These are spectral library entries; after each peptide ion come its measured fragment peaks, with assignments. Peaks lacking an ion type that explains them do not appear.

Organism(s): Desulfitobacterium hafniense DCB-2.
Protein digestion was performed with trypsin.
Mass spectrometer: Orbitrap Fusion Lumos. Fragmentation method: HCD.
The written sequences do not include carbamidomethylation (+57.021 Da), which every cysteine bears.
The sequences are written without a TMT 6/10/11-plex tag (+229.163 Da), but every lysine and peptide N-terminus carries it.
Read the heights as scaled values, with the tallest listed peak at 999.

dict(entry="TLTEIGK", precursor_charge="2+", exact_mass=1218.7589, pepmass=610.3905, masses=[197.129,215.140,230.171,303.224,331.219,376.278,416.309,426.295,433.300,444.304,517.357,527.342,545.353,546.384,601.386,646.400,656.385,657.416,674.396,675.427,759.485,776.475,787.480,844.502,889.559], heights=[29,28,999,179,373,258,96,28,425,231,51,31,187,313,86,132,76,24,568,136,62,268,190,84,239], label=["LT-H2O internal","LT internal","intact tag","a1","b1","y1","a2","b2-H2O","y2","b2","a3","b3-H2O","b3","y3","parent-H2O++","a4","b4-H2O","y4-H2O","b4","y4","a5","y5","b5","b6","y6"])
Confidence in the match: 0.99

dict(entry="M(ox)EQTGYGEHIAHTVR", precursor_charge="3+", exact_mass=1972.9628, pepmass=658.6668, masses=[102.055,110.072,136.076,158.093,175.120,209.104,221.104,223.156,230.171,239.115,249.099,251.151,267.110,274.189,292.142,310.152,322.189,324.132,375.237,377.208,417.243,442.252,495.270,506.252,512.297,565.324,566.307,570.312,583.334,634.312,637.332,671.361,696.419,728.382,735.358,792.381,833.479,891.447,948.468,1012.467,1019.544,1077.511,1141.511,1182.610,1239.631], heights=[63,851,418,50,299,139,85,133,214,94,60,81,44,72,46,99,56,100,147,50,116,109,51,59,233,48,79,145,999,73,108,109,528,324,59,159,266,115,195,77,168,487,143,58,65], label=["imm E","imm H","imm Y","y1-NH3","y1","AH internal","HT-H2O internal","HI-CO internal","intact tag","HT internal","EH-H2O internal","HI internal","EH internal","y2","AHT-H2O internal","AHT internal","HIA internal","GEH internal","y3","b1","y7++","b2-CH4SO","y4-NH3","b2","y4","y5-H2O","y5-NH3","b3-CH4SO","y5","b3","parent-CH4SO+++","b4-CH4SO","y6","b5-CH4SO","b4","b5","y7","b6-CH4SO","b7-CH4SO","b7","y9","b8-CH4SO","b8","y10","y11"])
Confidence in the match: 0.99

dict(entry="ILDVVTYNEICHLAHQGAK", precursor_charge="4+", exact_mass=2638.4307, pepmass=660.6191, masses=[110.072,136.076,226.083,230.171,237.125,244.094,251.152,265.120,278.115,298.098,315.261,322.189,343.256,376.278,385.232,407.158,411.183,447.316,456.341,482.221,504.337,545.823,571.369,615.370,625.838,632.396,642.443,670.437,682.380,741.511,746.903,769.455,769.507,803.923,840.493,852.544,870.555,885.455,885.958,927.474,935.980,936.482,953.578,1015.610,1090.639,1250.669], heights=[134,370,27,205,95,73,35,28,39,84,38,31,109,134,27,39,99,69,91,37,326,72,999,71,120,229,63,758,63,41,45,237,317,93,280,180,142,40,53,27,36,62,122,30,41,35], label=["imm H","imm Y","NE-H2O internal","intact tag","TY-CO internal","NE internal","HL internal","TY internal","YN internal","CH internal","a1","HLA internal","b1","y1","y5++","YNE internal","ICH internal","y2","b2","CHLA internal","y3","y8++","b3","y4-NH3","y9++","y4","a4","b4","y10++","a5","y11++","y5","b5","y12++","y6","b6-H2O","b6","y13++","y13++ iso1","y14-NH3++","y14++","y14++ iso1","y7","b7-H2O","y8","y9"])
Confidence in the match: 0.99

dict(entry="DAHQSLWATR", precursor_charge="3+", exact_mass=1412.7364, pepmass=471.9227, masses=[101.072,110.072,158.094,159.093,173.094,175.121,181.110,198.090,209.106,216.100,230.132,230.173,258.127,258.635,259.143,272.179,276.170,277.154,300.174,330.181,341.184,345.202,347.208,359.176,375.695,376.187,384.701,387.207,388.244,416.240,422.233,516.263,525.305,533.290,553.300,646.375,733.408,844.443,861.468], heights=[143,637,114,427,40,352,42,81,74,49,40,54,50,45,159,29,98,250,49,101,326,666,299,29,218,46,181,46,403,999,36,63,294,442,526,170,321,88,104], label=["imm Q","imm H","y1-NH3","imm W","AT internal","y1","AH-CO internal","QS-H2O internal","AH internal","QS internal","WA-CO internal","intact tag","WA internal","y4-NH3++","y2-NH3","LW-CO internal","y2","b3++","LW internal","y3-NH3","b4++","b1","y3","WAT internal","b5-H2O++","b5-NH3++","b5++","SLW internal","a2","b2","y7-H2O++","y4-NH3","a3","y4","b3","y5","y6","y7-NH3","y7"])
Confidence in the match: 0.99

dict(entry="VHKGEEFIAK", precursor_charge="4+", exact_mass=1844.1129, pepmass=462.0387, masses=[102.056,110.072,120.081,187.072,230.171,233.654,275.192,294.199,301.246,329.241,337.214,376.278,380.228,412.284,429.251,429.586,440.795,447.316,466.301,505.317,560.401,569.839,643.373,673.377,681.393,707.469], heights=[31,108,354,20,356,113,45,91,67,139,175,355,170,110,26,30,66,999,47,291,165,562,119,20,19,26], label=["imm E","imm H","imm F","GE internal","intact tag","b2++","b3+++","b4+++","a1","b1","b5+++","y1","b6+++","b3++","b7+++","b7+++ iso1","b4++","y2","b2","b5++","y3","b6++","b7++","KGEE internal","HKGE internal","y4"])
Confidence in the match: 0.99

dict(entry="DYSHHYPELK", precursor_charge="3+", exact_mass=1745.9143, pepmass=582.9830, masses=[110.072,136.077,199.109,227.104,230.172,247.132,273.136,275.127,301.131,340.189,345.200,358.234,366.682,376.279,435.212,480.269,489.364,508.264,516.745,567.302,577.286,595.297,600.396,618.407,697.449,704.361,714.346,715.460,732.357,841.422,869.416,878.524], heights=[999,87,54,75,216,18,129,13,70,16,145,36,25,227,77,69,250,161,15,99,92,469,40,150,14,463,135,740,836,42,44,102], label=["imm H","imm Y","PE-CO internal","PE internal","intact tag","HH-CO internal","HY-CO internal","HH internal","HY internal","PEL internal","b1","y4++","b4++","y1","b5++","a2","y2","b2","b6++","a3","b3-H2O","b3","y3-H2O","y3","y4-H2O","a4","b4-H2O","y4","b4","a5","b5","y5"])
Confidence in the match: 0.99